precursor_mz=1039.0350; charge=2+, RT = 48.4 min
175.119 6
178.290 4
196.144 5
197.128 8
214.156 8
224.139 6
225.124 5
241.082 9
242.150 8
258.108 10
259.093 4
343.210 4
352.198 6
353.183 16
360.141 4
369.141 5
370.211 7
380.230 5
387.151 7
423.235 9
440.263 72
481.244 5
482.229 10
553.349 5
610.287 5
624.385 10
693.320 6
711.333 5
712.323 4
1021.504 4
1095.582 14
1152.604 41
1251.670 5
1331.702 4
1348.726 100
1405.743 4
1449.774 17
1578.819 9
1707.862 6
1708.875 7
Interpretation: QLQEETPVGGPSTEALPPAR
Confidence: very high
Chemical formula: C89H145N25O32
Precursor mass error: +3.2 ppm
Matched intensity: 95%
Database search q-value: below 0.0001
Stretches of unproven order: Q1-L2, G10-E14, P18-A19
Peaks accounted for: y14 = 1348.73, y4 = 440.26, y12 = 1152.60, y15 = 1449.77, b3-NH3 = 353.18, y11 = 1095.58, b4-NH3 = 482.23, int. QE = 258.11, y6 = 624.39, y16 = 1578.82, int. EE-H2O = 241.08, y4-NH3 = 423.24, a2 = 214.16, int. PV = 197.13, b2 = 242.15, b3 = 370.21, y17 isotope = 1708.88, int. QEE = 387.15, b3-H2O = 352.20, y17 = 1707.86, y1 = 175.12, b2-H2O = 224.14, y5 = 553.35, b5-H2O = 610.29, y13 = 1251.67, b4-H2O = 481.24, b6-H2O = 711.33, b2-NH3 = 225.12, int. QEE-H2O = 369.14, b6-NH3 = 712.32, y3 = 343.21, b10-H2O = 1021.50, int. EE = 259.09, y14-NH3 = 1331.70, int. EET = 360.14

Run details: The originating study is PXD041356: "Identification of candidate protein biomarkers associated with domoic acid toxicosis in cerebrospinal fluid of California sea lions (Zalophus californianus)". Biological source: Zalophus californianus. Sample conditions: material: cerebrospinal fluid; setting: stranded animals in rehabilitation, collected post-mortem. Digested with trypsin. Measured on Orbitrap Fusion Lumos.